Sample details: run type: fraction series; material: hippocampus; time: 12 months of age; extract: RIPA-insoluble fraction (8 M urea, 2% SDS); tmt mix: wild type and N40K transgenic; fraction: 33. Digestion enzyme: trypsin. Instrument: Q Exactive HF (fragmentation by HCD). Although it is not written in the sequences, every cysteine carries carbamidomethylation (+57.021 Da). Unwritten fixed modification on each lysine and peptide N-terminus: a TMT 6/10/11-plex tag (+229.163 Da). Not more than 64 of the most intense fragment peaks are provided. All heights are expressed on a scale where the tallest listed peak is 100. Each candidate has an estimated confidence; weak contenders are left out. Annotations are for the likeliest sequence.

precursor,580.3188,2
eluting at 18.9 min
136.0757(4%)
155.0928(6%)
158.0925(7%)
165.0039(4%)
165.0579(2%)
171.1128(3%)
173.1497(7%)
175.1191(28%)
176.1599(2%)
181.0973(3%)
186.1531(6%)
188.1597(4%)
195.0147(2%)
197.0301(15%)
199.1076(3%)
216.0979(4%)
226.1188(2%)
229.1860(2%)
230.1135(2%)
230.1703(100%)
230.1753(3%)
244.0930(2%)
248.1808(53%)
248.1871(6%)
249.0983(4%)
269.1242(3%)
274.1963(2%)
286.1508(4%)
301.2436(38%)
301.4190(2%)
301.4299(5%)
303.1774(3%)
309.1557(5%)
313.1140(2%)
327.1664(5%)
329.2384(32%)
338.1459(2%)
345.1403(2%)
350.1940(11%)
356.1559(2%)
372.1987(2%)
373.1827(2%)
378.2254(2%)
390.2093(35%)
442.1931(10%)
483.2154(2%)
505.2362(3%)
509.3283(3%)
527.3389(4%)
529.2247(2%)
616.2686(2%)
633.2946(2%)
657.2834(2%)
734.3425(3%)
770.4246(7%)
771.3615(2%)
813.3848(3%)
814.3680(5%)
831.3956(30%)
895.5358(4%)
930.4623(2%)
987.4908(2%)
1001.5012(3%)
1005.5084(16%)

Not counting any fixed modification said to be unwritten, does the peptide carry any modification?
No modifications to list.

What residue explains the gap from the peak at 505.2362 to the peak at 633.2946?
Observed 128.0584, residue mass 128.0586, matched to glutamine (Q).

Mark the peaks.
[(158.0925, "y1-NH3"), (175.1191, "y1"), (230.1703, "whole tag"), (286.1508, "y2-NH3"), (301.2436, "a1"), (303.1774, "y2"), (309.1557, "int. PTQ-H2O"), (327.1664, "int. PTQ"), (329.2384, "b1"), (345.1403, "int. TQD"), (372.1987, "y3-H2O"), (373.1827, "y3-NH3"), (390.2093, "y3"), (442.1931, "int. PTQD"), (505.2362, "y4"), (509.3283, "b3-H2O"), (527.3389, "b3"), (529.2247, "int. PTQDS"), (616.2686, "y5-NH3"), (633.2946, "y5"), (657.2834, "int. PTQDSQ"), (734.3425, "y6"), (770.4246, "b5"), (813.3848, "y7-H2O"), (814.3680, "y7-NH3"), (831.3956, "y7")]

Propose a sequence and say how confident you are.
VPTQDSQR
Probability: 99%

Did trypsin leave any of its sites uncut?
None were missed.